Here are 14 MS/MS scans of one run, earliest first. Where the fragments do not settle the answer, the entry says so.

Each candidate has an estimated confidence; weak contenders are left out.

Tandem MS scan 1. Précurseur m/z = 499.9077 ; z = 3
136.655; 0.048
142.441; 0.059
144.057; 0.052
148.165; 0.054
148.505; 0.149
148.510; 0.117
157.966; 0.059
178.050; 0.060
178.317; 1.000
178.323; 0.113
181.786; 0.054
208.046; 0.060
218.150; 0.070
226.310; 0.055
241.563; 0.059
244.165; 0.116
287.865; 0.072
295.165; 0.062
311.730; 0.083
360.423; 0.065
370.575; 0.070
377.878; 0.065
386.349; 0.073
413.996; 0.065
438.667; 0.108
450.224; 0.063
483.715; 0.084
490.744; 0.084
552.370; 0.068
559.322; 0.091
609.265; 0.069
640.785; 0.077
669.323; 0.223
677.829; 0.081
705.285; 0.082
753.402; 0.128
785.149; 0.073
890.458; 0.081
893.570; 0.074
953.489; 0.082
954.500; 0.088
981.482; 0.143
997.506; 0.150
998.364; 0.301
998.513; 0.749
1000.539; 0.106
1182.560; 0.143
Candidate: SGAVLNHGHYEDAK (prob. 90%)
Peak annotations: y2 at 218.150 | c6 at 559.322 | z5 at 609.265 | b12++ at 640.785 | z12++ at 669.323 | c8 at 753.402 | c9 at 890.458 | c11 at 1182.560

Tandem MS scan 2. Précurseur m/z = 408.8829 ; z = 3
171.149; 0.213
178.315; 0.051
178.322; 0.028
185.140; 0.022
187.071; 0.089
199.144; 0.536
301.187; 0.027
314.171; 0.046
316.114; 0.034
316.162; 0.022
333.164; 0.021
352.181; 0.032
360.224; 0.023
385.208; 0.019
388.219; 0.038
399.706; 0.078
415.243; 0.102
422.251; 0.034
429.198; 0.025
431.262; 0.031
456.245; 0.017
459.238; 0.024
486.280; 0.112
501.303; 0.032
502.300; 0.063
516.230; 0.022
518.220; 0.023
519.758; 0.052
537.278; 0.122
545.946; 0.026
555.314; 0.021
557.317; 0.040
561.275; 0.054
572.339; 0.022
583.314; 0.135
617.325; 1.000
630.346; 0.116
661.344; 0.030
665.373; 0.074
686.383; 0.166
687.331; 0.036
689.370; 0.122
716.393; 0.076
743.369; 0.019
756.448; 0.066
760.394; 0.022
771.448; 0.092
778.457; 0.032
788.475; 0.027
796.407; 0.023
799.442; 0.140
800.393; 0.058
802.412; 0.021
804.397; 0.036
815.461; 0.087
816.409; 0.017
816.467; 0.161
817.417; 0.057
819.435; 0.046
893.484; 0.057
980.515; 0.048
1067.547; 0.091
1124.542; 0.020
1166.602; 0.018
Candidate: GIHPDKLDSSR (prob. 99%)
Peak annotations: b6-NH3++ at 316.162 | z3 at 333.164 | y9+++ at 352.181 | c4 at 422.251 | y8++ at 459.238 | z9++ at 519.758 | c5 at 537.278 | z5 at 561.275 | c6 at 665.373 | z6 at 689.370 | c7 at 778.457 | y7-H2O at 802.412 | z7 at 804.397 | c8 at 893.484 | c9 at 980.515 | c10 at 1067.547
Likely co-fragmented peptide: VVDAAVNK (2+), giving b2 at 199.144 | b3 at 314.171 | y3 at 360.224 | b4 at 385.208 | y4 at 431.262 | b5 at 456.245 | y5 at 502.300 | b6 at 555.314 | y6 at 617.325 | y7 at 716.393

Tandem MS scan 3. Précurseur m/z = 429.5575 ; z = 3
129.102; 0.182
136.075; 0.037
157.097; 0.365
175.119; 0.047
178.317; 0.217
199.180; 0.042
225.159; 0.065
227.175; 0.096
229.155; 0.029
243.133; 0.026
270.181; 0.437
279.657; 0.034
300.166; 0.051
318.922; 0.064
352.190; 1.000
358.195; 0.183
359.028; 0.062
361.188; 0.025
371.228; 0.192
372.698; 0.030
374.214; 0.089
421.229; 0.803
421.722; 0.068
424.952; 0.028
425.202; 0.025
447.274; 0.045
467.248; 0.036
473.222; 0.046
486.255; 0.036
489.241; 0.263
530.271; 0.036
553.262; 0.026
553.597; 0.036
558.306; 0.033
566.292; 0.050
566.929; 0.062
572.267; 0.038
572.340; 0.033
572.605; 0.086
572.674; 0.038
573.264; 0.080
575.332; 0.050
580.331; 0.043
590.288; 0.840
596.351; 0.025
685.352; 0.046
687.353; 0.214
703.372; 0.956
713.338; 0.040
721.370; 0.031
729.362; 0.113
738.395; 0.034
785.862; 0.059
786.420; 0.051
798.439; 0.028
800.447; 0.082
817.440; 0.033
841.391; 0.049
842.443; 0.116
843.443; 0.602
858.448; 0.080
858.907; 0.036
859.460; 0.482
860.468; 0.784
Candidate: KAVMQYYQQK (prob. 65%); or something unlisted (prob. 35%)
Peak annotations: y1-H2O at 129.102 | immonium Y at 136.075 | b5++ at 279.657 | b6++ at 361.188 | c4 at 447.274 | b5 at 558.306 | y4 at 566.292 | c5 at 575.332 | z5 at 713.338 | b6 at 721.370 | y5 at 729.362 | c6 at 738.395 | z6 at 841.391
Likely co-fragmented peptide: GVLTDAQR (2+), giving b2 at 157.097 | y1 at 175.119 | b3 at 270.181 | b4 at 371.228 | y3 at 374.214 | b5 at 486.255 | y4 at 489.241 | y5 at 590.288 | b7 at 685.352 | y6 at 703.372

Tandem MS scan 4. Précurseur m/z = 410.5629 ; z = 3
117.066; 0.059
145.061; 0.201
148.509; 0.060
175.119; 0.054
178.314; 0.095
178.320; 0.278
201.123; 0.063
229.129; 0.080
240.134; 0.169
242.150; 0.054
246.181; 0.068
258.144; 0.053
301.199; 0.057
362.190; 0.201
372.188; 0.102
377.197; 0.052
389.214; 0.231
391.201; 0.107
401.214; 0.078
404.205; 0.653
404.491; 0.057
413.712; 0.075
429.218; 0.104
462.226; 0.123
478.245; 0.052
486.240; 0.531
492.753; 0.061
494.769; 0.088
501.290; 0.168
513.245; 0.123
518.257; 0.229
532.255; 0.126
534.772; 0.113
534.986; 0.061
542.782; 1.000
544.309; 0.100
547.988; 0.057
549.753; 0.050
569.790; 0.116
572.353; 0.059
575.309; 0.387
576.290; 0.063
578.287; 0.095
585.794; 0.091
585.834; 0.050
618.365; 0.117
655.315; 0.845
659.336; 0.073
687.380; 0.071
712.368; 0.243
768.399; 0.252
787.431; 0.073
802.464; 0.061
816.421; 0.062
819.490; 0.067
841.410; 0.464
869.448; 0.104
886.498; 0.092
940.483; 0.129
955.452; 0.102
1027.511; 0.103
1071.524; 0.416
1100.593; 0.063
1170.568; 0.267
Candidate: VQIGEDKVDVK (prob. 90%)
Peak annotations: y2 at 246.181 | b7-NH3++ at 377.197 | b9++ at 492.753 | c5 at 544.309 | z5 at 572.353 | c6 at 659.336 | z6 at 687.380 | c7 at 787.431 | z7 at 816.421 | c8 at 886.498 | c10 at 1100.593

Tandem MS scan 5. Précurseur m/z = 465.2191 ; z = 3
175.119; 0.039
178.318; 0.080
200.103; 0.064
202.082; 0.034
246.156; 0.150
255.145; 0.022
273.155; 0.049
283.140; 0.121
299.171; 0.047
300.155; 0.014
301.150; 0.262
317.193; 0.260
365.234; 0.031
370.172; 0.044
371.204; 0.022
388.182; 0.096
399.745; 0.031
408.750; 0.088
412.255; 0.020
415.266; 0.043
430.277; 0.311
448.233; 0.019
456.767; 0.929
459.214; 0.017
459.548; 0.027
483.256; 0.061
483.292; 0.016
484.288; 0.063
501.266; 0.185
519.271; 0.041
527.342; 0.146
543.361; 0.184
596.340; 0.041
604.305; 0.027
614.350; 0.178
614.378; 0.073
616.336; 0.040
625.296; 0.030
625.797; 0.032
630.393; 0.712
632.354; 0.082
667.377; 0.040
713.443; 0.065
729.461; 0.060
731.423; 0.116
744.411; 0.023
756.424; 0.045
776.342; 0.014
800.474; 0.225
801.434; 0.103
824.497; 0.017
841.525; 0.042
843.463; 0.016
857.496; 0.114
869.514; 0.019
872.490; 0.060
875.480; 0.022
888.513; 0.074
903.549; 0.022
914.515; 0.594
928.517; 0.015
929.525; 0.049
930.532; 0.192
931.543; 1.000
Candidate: GSDAEPTTHFGFK (prob. 60%); or something unlisted (prob. 40%)
Peak annotations: parent-H2O+++ at 459.214 | parent-NH3+++ at 459.548 | y11++ at 625.296 | y11++ M+1 at 625.797 | c8 at 776.342
Likely co-fragmented peptide: GGSVSLLAAR (2+), giving y1 at 175.119 | b3 at 202.082 | y2 at 246.156 | b4 at 301.150 | y3 at 317.193 | b5 at 388.182 | y4 at 430.277 | b6 at 501.266 | y5 at 543.361 | b7 at 614.350 | y6 at 630.393 | y7 at 729.461 | b9 at 756.424

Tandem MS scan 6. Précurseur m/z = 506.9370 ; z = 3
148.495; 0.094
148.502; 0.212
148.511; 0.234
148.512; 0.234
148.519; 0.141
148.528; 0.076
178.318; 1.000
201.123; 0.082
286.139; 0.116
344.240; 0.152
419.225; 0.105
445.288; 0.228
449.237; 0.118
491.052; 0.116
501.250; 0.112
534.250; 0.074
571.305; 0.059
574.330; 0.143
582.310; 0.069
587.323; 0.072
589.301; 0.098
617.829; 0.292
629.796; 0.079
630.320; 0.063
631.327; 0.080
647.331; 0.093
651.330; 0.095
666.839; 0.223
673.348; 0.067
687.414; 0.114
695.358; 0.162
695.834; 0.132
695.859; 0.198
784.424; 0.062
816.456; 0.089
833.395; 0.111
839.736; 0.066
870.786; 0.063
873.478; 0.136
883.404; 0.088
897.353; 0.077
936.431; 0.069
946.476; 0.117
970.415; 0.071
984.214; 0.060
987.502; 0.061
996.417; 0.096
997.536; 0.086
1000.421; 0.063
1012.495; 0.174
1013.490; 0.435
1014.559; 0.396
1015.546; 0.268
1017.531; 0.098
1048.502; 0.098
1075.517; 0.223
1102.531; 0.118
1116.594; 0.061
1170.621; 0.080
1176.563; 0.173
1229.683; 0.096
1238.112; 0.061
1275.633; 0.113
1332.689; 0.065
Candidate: IGRTEIEGSGVLC(cam)K (prob. 99%)
Peak annotations: c3 at 344.240 | c4 at 445.288 | c5 at 574.330 | z6 at 647.331 | z12++ at 666.839 | c6 at 687.414 | c13++ at 695.358 | c13++ M+1 at 695.859 | c7 at 816.456 | z8 at 833.395 | c8 at 873.478 | z9 at 946.476 | c10 at 1017.531 | z10 at 1075.517 | c11 at 1116.594 | z11 at 1176.563 | c12 at 1229.683

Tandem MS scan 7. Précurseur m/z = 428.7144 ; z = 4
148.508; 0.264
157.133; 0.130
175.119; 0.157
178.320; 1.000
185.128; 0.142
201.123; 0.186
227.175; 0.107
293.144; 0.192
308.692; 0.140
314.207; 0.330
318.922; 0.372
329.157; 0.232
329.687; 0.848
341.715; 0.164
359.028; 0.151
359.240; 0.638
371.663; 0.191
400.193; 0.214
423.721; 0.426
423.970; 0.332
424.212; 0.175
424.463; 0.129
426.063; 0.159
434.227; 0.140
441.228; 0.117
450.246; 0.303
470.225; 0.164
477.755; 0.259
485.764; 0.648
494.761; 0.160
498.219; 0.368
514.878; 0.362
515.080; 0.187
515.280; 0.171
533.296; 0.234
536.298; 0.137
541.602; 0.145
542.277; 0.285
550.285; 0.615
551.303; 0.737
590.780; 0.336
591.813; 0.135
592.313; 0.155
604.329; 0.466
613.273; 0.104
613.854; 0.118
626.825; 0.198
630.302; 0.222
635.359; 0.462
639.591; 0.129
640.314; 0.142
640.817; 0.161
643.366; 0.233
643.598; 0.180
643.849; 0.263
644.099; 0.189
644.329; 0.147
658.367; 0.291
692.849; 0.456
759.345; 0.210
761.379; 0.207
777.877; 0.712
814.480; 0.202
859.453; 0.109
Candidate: SSHAMVEAVNHVFQR (prob. 99%)
Peak annotations: y1 at 175.119 | c3 at 329.157 | b7++ at 371.663 | c4 at 400.193 | parent-H2O++++ at 424.212 | parent-H2O++++ M+1 at 424.463 | z3 at 434.227 | y3 at 450.246 | z8++ at 477.755 | y8++ at 485.764 | z4 at 533.296 | z9++ at 542.277 | y9++ at 550.285 | c11++ at 590.780 | z10++ at 591.813 | z10++ M+1 at 592.313 | b6 at 613.273 | c6 at 630.302 | c12++ at 640.314 | c12++ M+1 at 640.817 | z12++ at 692.849 | c7 at 759.345 | z13++ at 761.379 | c14++ at 777.877

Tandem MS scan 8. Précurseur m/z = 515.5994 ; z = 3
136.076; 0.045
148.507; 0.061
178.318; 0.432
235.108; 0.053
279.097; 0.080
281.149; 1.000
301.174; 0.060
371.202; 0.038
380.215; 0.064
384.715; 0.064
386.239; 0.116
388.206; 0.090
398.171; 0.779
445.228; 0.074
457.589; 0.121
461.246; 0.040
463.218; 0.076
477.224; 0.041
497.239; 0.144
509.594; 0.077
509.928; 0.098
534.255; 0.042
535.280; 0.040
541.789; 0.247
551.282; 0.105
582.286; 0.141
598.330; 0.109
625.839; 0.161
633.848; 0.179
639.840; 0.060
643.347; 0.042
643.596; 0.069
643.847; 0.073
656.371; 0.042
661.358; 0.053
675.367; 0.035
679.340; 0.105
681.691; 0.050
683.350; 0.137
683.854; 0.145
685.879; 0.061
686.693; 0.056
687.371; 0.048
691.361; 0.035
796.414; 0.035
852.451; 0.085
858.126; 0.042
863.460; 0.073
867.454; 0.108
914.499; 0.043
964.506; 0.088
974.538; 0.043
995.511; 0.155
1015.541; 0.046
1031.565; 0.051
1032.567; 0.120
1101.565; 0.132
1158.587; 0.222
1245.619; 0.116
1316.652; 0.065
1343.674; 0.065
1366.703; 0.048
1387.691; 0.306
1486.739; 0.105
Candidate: YDAIAQAITHGSAAR (prob. 99%)
Peak annotations: immonium Y at 136.076 | b2 at 279.097 | z3 at 301.174 | z4 at 388.206 | z5 at 445.228 | y5 at 461.246 | b4 at 463.218 | parent-H2O+++ at 509.594 | parent-H2O+++ M+1 at 509.928 | b5 at 534.255 | y11++ at 541.789 | c5 at 551.282 | z6 at 582.286 | y12++ at 598.330 | z13++ at 625.839 | y13++ at 633.848 | c6 at 679.340 | z14++ at 683.350 | z14++ M+1 at 683.854 | y14++ at 691.361 | z8 at 796.414 | c8 at 863.460 | z9 at 867.454 | c9 at 964.506 | z10 at 995.511 | c10 at 1101.565 | c11 at 1158.587 | c12 at 1245.619 | c13 at 1316.652 | z14+H at 1366.703 | c14 at 1387.691

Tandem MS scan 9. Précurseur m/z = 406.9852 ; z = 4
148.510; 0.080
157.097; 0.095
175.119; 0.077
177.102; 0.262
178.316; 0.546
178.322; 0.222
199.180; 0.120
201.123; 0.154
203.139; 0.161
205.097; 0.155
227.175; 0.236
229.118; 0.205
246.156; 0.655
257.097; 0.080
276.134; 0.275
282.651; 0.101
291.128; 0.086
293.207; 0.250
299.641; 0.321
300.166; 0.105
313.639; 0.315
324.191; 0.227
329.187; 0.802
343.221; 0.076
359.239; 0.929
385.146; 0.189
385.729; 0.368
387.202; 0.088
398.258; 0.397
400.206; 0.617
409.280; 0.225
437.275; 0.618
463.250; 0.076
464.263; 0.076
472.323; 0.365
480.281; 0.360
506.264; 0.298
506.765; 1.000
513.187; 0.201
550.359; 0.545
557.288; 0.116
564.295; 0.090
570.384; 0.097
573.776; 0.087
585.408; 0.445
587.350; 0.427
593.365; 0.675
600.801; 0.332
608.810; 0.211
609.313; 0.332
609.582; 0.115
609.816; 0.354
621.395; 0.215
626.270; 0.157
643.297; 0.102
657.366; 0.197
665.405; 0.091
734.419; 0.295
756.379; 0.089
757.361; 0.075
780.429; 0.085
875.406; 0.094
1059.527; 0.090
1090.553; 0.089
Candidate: HDDKPFTVVGILKR (prob. 90%)
Peak annotations: y1 at 175.119 | c3 at 385.146 | c10++ at 557.288 | z5 at 570.384 | z11++ at 621.395 | c13++ at 734.419 | c6 at 757.361

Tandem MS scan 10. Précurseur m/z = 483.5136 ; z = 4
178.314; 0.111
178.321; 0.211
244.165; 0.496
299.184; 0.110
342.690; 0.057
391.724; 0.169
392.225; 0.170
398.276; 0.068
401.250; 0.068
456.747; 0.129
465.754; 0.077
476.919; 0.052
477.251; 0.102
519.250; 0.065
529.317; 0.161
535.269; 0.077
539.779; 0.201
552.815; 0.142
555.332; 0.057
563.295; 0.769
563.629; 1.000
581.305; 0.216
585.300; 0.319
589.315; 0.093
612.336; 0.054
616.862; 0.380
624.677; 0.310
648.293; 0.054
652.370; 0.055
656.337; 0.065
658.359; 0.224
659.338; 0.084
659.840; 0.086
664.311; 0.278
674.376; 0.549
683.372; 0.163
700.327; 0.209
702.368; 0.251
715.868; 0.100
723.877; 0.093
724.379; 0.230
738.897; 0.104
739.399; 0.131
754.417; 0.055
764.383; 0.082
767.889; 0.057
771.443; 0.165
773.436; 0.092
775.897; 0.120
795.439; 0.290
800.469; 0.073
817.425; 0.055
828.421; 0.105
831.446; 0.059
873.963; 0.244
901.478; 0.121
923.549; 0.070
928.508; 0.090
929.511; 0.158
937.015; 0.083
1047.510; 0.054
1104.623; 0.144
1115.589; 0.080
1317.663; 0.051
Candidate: APLVMEIVPHKDEIDPK (prob. 99%)
Peak annotations: y2 at 244.165 | c4 at 398.276 | y16++++ at 465.754 | c5 at 529.317 | y9++ at 539.779 | c10++ at 552.815 | b15+++ at 563.295 | b15+++ M+1 at 563.629 | z10++ at 581.305 | z5 at 585.300 | y10++ at 589.315 | c11++ at 616.862 | c6 at 658.359 | c12++ at 674.376 | z6 at 700.327 | z12++ at 702.368 | c13++ at 738.897 | c13++ M+1 at 739.399 | b7 at 754.417 | z13++ at 767.889 | c7 at 771.443 | y13++ at 775.897 | c14++ at 795.439 | z14++ at 817.425 | z7 at 828.421 | z15++ at 873.963 | c16++ at 901.478 | c10 at 1104.623
Likely co-fragmented peptide: KPTGLDAVEWAMK (3+), giving y4 at 535.269 | b6 at 612.336 | y5 at 664.311 | b7 at 683.372

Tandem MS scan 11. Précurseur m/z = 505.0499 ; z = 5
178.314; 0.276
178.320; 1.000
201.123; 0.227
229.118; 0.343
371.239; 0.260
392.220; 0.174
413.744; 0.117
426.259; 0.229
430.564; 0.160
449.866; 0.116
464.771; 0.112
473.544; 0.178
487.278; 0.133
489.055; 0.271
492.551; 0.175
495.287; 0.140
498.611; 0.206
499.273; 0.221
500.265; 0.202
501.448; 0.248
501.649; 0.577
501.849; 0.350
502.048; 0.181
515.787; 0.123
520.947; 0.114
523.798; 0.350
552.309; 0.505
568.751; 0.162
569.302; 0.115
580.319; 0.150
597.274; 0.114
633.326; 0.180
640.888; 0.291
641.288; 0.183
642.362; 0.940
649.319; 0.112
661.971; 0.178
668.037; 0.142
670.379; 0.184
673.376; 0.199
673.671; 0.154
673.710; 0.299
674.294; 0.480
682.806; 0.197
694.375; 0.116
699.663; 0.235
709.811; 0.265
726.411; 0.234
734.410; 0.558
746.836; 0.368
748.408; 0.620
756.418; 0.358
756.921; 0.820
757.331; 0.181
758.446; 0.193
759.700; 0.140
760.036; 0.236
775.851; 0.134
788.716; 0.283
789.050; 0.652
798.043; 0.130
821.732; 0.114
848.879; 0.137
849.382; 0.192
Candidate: IDEEHHAESALDAGGFRFPAPVR (prob. 99%)
Peak annotations: a2 at 201.123 | b2 at 229.118 | y3 at 371.239 | y11+++ at 392.220 | z7++ at 413.744 | z4 at 426.259 | y12+++ at 430.564 | b12+++ at 449.866 | b13+++ at 473.544 | z8++ at 487.278 | b14+++ at 492.551 | y8++ at 495.287 | parent-H2O^5 at 501.448 | parent-NH3^5 at 501.649 | parent-NH3^5 M+1 at 501.849 | parent-NH3^5 M+2 at 502.048 | z9++ at 515.787 | y15+++ at 520.947 | y9++ at 523.798 | y10++ at 552.309 | c10++ at 568.751 | y18+++ at 633.326 | c5 at 641.288 | z6 at 670.379 | z19+++ at 673.671 | b12++ at 674.294 | c12++ at 682.806 | c19+++ at 699.663 | b13++ at 709.811 | c14++ at 746.836 | z21+++ at 759.700 | z21+++ M+1 at 760.036 | c22+++ at 788.716 | c22+++ M+1 at 789.050 | z22+++ at 798.043 | c16++ at 848.879 | c7 at 849.382

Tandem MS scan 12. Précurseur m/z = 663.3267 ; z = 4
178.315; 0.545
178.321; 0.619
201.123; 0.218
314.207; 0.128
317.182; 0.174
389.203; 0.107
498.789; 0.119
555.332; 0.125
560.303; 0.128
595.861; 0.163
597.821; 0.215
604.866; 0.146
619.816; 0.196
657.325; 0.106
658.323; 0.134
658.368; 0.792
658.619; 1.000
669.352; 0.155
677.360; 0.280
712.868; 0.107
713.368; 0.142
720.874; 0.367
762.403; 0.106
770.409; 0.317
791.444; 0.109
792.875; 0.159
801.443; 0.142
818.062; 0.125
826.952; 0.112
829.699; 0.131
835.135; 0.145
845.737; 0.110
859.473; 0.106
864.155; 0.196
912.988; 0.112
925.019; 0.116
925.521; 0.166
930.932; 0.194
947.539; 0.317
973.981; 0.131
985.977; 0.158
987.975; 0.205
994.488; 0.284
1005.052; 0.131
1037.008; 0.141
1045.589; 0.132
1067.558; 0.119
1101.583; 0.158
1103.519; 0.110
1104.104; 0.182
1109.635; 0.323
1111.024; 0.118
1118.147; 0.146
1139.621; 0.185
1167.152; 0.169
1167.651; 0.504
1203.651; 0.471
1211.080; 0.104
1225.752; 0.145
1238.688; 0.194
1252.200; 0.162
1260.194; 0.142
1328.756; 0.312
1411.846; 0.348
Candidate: VTVEDC(cam)LEHVDNRFELVM(ox)LSTK (prob. 90%)
Peak annotations: b2 at 201.123 | y3-H2O at 317.182 | z11++ at 669.352 | y11++ at 677.360 | z7 at 791.444 | c13++ at 792.875 | z21+++ at 845.737 | c15++ at 930.932 | c17++ at 1037.008 | z9 at 1067.558 | z18++ at 1103.519

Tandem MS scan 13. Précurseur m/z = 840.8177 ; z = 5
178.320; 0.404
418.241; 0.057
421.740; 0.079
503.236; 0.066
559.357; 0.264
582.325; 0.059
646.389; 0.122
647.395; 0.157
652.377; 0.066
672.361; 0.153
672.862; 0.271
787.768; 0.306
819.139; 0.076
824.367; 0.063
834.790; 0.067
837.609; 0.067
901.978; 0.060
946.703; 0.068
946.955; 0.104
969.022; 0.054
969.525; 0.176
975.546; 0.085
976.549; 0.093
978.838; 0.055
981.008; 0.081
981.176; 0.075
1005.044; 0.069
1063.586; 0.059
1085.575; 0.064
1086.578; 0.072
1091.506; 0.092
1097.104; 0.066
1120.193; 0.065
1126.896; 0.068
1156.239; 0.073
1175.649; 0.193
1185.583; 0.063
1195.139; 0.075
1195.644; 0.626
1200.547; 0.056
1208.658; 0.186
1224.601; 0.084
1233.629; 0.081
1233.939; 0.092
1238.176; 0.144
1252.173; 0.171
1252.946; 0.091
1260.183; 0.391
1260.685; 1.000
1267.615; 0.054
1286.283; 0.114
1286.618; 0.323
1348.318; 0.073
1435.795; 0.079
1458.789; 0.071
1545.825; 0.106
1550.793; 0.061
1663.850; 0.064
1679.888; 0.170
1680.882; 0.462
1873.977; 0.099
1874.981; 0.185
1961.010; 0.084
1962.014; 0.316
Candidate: YHQGFSSNVM(ox)TTGGEVHLAMAFNPSHLEIVSPVVEGSVR (prob. 35%); or YHQGFSSNVMTTGGEVHLAM(ox)AFNPSHLEIVSPVVEGSVR (prob. 25%); or something unlisted (prob. 40%)
Positional isomers that this scan does not fully resolve.
Peak annotations under the best match: y4 at 418.241 | y8++ at 421.740 | c4 at 503.236 | c7 at 824.367 | z17++ at 901.978 | b31+++ at 1120.193 | c36+++ at 1286.283 | c36+++ M+1 at 1286.618 | c38+++ at 1348.318

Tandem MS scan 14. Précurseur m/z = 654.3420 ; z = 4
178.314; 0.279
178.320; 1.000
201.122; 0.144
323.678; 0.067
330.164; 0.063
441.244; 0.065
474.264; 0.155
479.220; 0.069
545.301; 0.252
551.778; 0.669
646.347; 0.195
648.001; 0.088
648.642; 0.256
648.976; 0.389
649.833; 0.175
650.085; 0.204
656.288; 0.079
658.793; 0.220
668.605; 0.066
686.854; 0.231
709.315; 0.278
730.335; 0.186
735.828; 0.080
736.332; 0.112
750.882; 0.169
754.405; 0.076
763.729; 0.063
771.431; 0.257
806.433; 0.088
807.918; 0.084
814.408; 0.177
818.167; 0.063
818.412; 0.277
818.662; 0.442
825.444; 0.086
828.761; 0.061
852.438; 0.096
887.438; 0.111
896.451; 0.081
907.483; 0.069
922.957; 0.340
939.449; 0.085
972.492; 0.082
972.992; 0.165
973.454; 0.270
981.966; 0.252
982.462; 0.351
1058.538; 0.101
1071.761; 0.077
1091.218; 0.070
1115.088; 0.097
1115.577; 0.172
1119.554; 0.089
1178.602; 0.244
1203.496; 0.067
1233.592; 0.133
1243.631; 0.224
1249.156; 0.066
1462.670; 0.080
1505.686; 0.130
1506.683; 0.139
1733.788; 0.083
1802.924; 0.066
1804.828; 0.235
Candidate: GAQAIVDVASWQRPAVFDWLQEK (prob. 90%)
Peak annotations: b5 at 441.244 | parent-H2O++++ at 649.833 | parent-NH3++++ at 650.085 | z11++ at 686.854 | z12++ at 750.882 | b8 at 754.405 | c8 at 771.431 | b9 at 825.444 | z14++ at 887.438 | c17++ at 907.483 | z15++ at 922.957 | z16++ at 972.492 | z16++ M+1 at 972.992 | c11 at 1115.577 | z9 at 1119.554 | c21++ at 1178.602 | c12 at 1243.631

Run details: The study asks whether a non-polymerizing form of uromodulin that keeps the external hydrophobic patch (THP+EHP) exists in urine and serum. Uromodulin was immunoprecipitated from human urine (after removing polymerizing THP) or from serum and digested with trypsin or chymotrypsin to map its C terminus by LC-MS/MS with different fragmentation modes. Digestion enzyme: trypsin. Which fragmentation method? EThcD.